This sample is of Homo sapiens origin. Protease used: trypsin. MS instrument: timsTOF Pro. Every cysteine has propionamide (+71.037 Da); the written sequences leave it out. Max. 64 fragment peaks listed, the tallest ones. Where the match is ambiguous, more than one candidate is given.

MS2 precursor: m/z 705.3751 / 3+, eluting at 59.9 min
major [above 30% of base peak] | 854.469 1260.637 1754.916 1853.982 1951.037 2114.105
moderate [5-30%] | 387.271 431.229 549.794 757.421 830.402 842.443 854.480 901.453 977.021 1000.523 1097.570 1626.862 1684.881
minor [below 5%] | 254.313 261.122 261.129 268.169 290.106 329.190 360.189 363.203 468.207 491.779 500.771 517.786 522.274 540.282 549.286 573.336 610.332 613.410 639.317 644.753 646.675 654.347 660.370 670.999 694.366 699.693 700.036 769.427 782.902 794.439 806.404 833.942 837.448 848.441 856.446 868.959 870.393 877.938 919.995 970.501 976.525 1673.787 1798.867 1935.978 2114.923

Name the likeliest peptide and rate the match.
YPVAGYRPLQDPPSADLVR (prob. 0.99)

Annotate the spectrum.
b(2)	261.122
b(3)	360.189
y(3)	387.271
b(4)	431.229
internal-PPSAD	468.207
b(9)-NH3^2	500.771
y(10)-H2O^2	540.282
y(10)^2	549.286
y(5)	573.336
y(12)^2	654.347
y(6)	660.370
parent-NH3^3	699.693
y(7)	757.421
y(15)-NH3^2	833.942
y(8)-NH3	837.448
y(15)^2	842.443
y(8)	854.469
y(16)-H2O^2	868.959
b(18)^2	970.501
b(9)-NH3	1000.523
y(10)	1097.570
b(11)	1260.637
y(14)	1626.862
y(16)	1754.916
y(17)	1853.982
y(18)	1951.037
parent	2114.105